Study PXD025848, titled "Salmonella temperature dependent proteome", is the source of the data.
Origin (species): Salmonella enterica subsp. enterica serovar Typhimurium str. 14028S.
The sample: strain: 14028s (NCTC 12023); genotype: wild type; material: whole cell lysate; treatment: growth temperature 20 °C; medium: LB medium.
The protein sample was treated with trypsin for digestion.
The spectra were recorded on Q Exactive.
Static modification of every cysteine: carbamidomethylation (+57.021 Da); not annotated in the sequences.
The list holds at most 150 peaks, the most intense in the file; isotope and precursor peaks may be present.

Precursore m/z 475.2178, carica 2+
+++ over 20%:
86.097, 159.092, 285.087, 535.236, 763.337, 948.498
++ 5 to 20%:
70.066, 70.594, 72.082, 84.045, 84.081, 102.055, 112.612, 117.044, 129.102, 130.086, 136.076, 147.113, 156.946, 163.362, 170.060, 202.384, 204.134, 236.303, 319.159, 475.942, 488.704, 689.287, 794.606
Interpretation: WDISEDGK
Confidence: 99%
Elemental formula: C41H60N10O16
Calculated mass: 948.4189 Da
Error: +2.3 ppm
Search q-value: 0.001
Measured neutral mass: 948.421 Da
Order not shown by the fragments: D2-I3, S4-E5
Marked peaks:
immonium E-H2O: 84.05
immonium K-NH3: 84.08
immonium L/I: 86.10
immonium E: 102.06
y1-H2O: 129.10
y1-NH3: 130.09
y1: 147.11
immonium W: 159.09
y2: 204.13
y3: 319.16
y5: 535.24
y7: 763.34